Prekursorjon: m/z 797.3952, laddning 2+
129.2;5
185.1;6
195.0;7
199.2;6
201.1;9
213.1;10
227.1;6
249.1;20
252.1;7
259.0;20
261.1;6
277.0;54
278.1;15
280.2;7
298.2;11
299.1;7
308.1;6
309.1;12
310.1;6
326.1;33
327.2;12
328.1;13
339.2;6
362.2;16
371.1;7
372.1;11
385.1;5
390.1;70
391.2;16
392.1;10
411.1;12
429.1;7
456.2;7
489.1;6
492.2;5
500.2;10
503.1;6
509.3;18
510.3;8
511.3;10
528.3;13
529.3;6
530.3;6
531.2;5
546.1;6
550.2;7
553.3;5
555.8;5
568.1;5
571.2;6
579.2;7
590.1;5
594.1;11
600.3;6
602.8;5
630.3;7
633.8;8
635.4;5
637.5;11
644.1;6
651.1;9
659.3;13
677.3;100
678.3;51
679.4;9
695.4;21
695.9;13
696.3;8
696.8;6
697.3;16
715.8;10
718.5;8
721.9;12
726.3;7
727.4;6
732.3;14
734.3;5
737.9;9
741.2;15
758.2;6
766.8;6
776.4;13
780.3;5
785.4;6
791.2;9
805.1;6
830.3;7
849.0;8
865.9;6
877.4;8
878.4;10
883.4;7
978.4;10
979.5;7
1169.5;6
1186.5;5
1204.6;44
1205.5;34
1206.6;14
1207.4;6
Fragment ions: a2 (249.1), b2-H2O (259.0), b2 (277.0), y7(2+) (339.2), y4 or a3 (362.2), b3-H2O (372.1), b3 (390.1), b3 M+1 (391.2), y5-NH3 (492.2), y5 (509.3), y5 M+1 (510.3), y12(2+) (602.8), y13(2+) or y7-H2O (659.3), y7 (677.3), y7 M+1 (678.3), y8 (776.4), y9 (877.4), y10 (978.4), y10 M+1 (979.5), y12-H2O (1186.5), y12 (1204.6), y12 M+1 (1205.5)
Assignment: M(+15.99)EIPETTVPAFSAGK (99%)
Modified residues: oxidation on M1; Precursor mass error: +0.1 ppm; Explained intensity: 45%; Cleavages seen: 7 of 14; Source protein: Bacterial nucleoid protein Hbs (Tery_1610, Q115D5); Organism: Trichodesmium erythraeum; Observed mass: 1592.776 Da

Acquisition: The sample comes from Trichodesmium erythraeum IMS101. Sample details: strain: IMS101. Proteolytic enzyme: trypsin. The instrument was Orbitrap Fusion. Fragment masses are of low resolution, good to about 0.5 m/z.